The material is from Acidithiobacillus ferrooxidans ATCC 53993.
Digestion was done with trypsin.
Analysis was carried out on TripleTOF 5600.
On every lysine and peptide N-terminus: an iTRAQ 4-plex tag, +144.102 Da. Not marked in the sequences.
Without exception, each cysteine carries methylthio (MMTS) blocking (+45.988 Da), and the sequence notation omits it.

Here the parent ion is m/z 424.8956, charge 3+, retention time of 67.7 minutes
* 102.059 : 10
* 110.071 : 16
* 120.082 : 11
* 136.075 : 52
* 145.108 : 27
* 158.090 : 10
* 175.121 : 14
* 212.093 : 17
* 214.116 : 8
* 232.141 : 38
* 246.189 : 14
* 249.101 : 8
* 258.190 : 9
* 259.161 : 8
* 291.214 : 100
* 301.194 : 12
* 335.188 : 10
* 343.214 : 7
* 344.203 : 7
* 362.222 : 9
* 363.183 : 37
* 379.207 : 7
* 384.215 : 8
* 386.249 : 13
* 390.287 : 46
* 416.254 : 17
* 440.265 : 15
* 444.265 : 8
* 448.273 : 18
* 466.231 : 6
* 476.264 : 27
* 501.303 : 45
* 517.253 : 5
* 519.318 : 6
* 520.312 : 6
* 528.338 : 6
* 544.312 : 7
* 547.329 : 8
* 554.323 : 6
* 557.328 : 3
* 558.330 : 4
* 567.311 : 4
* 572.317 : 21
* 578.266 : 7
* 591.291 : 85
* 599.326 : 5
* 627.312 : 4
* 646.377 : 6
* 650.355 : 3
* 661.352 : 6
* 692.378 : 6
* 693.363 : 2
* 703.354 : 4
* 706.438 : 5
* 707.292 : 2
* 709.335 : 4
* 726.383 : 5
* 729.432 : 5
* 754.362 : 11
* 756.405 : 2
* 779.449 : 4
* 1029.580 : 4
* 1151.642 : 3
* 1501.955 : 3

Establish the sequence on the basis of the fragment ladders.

With m/z 424.8956 and charge 3+, the precursor has a neutral mass of 1271.665 Da.

y ions, from the C-terminus, starting at water plus a proton (19.018):
y1 291.214: +272.196 = K(+144.10)
y2 390.287: +99.073 = V
y3 519.318: +129.031 = E
MH+ exceeds the last y ion by 753.35, corresponding to an unassigned stretch

Reading from the N-terminal end, the b series starts at a proton (1.007):
b1 232.141: +231.134 = S with the terminal +144.10
b2 363.183: +131.042 = M
b3 476.264: +113.081 = L/I
b4 591.291: +115.027 = D
b5 754.362: +163.071 = Y
Interval from the last b ion to the full peptide (MH+ less H2O): 500.30 = an unassigned stretch

The matched peptide is SMLDYEVK, calculated mass 1271.668 Da. The mass differences alone cannot distinguish L from I.

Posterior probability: 99%
Peak labels:
| m/z | ion |
|---|---|
| 136.08 | imm Y |
| 145.11 | cleaved tag |
| 232.14 | b1 |
| 291.21 | y1 |
| 335.19 | a2 |
| 363.18 | b2 |
| 390.29 | y2 |
| 448.27 | a3 |
| 476.26 | b3 |
| 519.32 | y3 |
| 591.29 | b4 |
| 754.36 | b5 |